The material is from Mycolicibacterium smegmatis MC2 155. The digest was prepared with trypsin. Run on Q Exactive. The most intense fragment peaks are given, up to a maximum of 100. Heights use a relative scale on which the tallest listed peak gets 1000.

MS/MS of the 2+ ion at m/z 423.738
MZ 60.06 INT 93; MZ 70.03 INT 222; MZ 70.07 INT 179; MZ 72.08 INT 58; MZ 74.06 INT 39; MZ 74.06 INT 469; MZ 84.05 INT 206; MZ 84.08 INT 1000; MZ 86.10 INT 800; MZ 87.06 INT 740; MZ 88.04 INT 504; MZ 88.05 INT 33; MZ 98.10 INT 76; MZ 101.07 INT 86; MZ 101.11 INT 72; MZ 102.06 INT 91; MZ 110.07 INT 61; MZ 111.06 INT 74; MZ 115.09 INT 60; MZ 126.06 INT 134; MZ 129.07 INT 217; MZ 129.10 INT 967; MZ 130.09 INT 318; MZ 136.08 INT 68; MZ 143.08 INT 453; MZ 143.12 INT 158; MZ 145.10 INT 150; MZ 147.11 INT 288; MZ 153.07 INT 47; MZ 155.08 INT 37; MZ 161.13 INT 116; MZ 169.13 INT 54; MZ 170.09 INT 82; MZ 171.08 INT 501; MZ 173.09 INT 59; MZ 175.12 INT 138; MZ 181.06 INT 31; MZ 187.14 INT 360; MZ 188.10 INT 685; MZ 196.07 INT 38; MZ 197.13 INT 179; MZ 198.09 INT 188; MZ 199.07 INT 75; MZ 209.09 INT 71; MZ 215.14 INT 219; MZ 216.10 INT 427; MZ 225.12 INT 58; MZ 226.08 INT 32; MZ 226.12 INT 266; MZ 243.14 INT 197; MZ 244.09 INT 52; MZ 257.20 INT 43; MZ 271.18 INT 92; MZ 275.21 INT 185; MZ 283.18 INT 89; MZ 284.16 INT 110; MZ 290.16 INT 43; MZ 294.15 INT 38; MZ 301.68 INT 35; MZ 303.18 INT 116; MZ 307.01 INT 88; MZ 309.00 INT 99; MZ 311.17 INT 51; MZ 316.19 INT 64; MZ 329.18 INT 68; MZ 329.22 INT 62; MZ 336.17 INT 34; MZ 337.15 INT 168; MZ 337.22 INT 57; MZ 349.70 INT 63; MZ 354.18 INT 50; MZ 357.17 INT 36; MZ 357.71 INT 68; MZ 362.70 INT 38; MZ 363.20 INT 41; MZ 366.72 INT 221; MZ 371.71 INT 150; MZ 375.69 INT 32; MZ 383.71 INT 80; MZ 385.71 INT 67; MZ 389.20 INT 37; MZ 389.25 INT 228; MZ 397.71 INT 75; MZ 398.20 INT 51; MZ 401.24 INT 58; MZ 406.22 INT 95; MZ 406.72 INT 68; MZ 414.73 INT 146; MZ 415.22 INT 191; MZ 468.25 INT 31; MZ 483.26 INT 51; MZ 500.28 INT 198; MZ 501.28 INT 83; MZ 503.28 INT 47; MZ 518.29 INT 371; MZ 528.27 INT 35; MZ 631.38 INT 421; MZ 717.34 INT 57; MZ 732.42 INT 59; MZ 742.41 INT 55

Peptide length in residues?
The peptide has 7 residues.

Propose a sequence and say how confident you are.
NTLENKK, very high, 99%

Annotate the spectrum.
m/z 74.06: imm. T
m/z 84.05: imm. E-H2O
m/z 84.08: imm. K-NH3
m/z 86.10: imm. L/I
m/z 87.06: a1
m/z 101.11: imm. K
m/z 102.06: imm. E
m/z 129.10: y1-H2O
m/z 130.09: y1-NH3
m/z 147.11: y1
m/z 188.10: a2
m/z 198.09: b2-H2O
m/z 199.07: b2-NH3
m/z 216.10: b2
m/z 257.20: y2-H2O
m/z 275.21: y2
m/z 311.17: b3-H2O
m/z 316.19: y5++
m/z 329.18: b3
m/z 357.71: y6-H2O++
m/z 366.72: y6++
m/z 389.25: y3
m/z 414.73: parent-H2O++
m/z 415.22: parent-NH3++
m/z 500.28: y4-H2O
m/z 518.29: y4
m/z 631.38: y5
m/z 732.42: y6

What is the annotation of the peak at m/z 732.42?
That's y6 at m/z 732.42, in other words the last 6 residues (TLENKK), charge 1+.

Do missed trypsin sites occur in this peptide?
1 missed: after K6.